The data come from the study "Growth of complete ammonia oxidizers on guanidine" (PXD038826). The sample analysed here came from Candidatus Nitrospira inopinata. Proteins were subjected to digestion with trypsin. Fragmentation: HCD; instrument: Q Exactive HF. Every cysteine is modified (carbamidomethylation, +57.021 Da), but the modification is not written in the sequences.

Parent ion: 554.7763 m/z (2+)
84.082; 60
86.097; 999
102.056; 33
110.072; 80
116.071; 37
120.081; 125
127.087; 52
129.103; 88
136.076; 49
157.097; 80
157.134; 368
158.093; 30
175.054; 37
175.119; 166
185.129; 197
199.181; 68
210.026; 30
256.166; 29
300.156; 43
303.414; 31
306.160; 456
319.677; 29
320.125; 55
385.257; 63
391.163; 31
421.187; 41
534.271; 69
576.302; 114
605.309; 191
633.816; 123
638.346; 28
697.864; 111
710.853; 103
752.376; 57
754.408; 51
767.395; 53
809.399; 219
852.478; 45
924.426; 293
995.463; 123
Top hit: LADGFALDMR
ID confidence: confident, 99%
PTMs: none | Chemical formula: C48H77N13O15S | Intensity explained: 71% | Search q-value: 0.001 | Organism: Candidatus Nitrospira | Precursor neutral mass: 1107.538 Da
Peak labels:
84.082; 60 = ?
86.097; 999 = immonium L/I
102.056; 33 = ?
110.072; 80 = ?
116.071; 37 = ?
120.081; 125 = immonium F
127.087; 52 = ?
129.103; 88 = ?
136.076; 49 = ?
157.097; 80 = ?
157.134; 368 = a2
158.093; 30 = y1-NH3
175.054; 37 = ?
175.119; 166 = y1
185.129; 197 = b2
199.181; 68 = ?
210.026; 30 = ?
256.166; 29 = ?
300.156; 43 = b3
303.414; 31 = ?
306.160; 456 = y2
319.677; 29 = ?
320.125; 55 = internal DGF
385.257; 63 = ?
391.163; 31 = internal ADGF
421.187; 41 = y3
534.271; 69 = y4
576.302; 114 = ?
605.309; 191 = y5
633.816; 123 = ?
638.346; 28 = ?
697.864; 111 = ?
710.853; 103 = ?
752.376; 57 = y6
754.408; 51 = ?
767.395; 53 = ?
809.399; 219 = y7
852.478; 45 = ?
924.426; 293 = y8
995.463; 123 = y9